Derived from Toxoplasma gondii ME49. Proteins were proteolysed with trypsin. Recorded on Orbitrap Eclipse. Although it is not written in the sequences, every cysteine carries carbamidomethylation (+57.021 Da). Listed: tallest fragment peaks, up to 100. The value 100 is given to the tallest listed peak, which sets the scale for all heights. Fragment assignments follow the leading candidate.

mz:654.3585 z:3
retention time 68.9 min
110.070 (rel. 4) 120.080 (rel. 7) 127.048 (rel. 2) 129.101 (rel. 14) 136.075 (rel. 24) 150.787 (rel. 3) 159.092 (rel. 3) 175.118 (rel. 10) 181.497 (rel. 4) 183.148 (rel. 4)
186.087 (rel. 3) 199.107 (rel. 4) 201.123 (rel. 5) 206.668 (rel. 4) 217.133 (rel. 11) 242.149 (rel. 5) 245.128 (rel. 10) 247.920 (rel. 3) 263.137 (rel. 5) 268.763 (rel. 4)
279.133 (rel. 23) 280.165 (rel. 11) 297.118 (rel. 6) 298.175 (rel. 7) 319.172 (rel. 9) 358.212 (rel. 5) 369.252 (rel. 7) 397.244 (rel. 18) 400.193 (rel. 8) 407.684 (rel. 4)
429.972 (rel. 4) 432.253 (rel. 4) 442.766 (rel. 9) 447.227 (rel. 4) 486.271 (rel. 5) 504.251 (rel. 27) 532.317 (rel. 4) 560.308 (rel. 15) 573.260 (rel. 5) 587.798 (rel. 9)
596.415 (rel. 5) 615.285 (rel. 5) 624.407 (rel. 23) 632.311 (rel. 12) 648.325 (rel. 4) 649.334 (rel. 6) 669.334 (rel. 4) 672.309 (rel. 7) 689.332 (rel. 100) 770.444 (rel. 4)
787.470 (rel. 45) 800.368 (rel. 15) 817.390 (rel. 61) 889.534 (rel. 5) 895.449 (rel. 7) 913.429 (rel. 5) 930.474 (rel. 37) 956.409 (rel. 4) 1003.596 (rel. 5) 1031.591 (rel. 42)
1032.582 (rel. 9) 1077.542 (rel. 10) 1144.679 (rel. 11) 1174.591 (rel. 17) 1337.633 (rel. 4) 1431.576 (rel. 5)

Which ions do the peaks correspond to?
175.118 → y1
319.172 → y3
447.227 → y4
504.251 → y5
632.311 → y6
689.332 → y7
817.390 → y8
930.474 → y9
1077.542 → y10
1174.591 → y11
587.798 → y11 2+
669.334 → y12 2+
624.407 → b6
787.470 → b7
442.766 → b8 2+
1031.591 → b9
1144.679 → b10
615.285 → y6-NH3
672.309 → y7-NH3
800.368 → y8-NH3
400.193 → y8-H2O 2+
770.444 → b7-NH3
596.415 → a6
1003.596 → a9
186.087 → internal-QG
199.107 → internal-PT
201.123 → internal-TV
217.133 → internal-PF-CO
242.149 → internal-LQ
245.128 → internal-PF
263.137 → internal-VY
280.165 → internal-VPT-H2O
298.175 → internal-VPT
358.212 → internal-PFL
397.244 → internal-VPTV
486.271 → internal-PFLQ
560.308 → internal-PTVVY
120.080 → imm F
136.075 → imm Y

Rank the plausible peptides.
KVPTVVYPFLQGQGQGSR (99%)

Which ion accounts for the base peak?
The peak at m/z 689.332 comes from y7, that is, the last 7 residues (GQGQGSR), charge 1+.

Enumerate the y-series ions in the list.
y1, y3, y4, y5, y6, y7, y8, y9, y10, y11 and y12.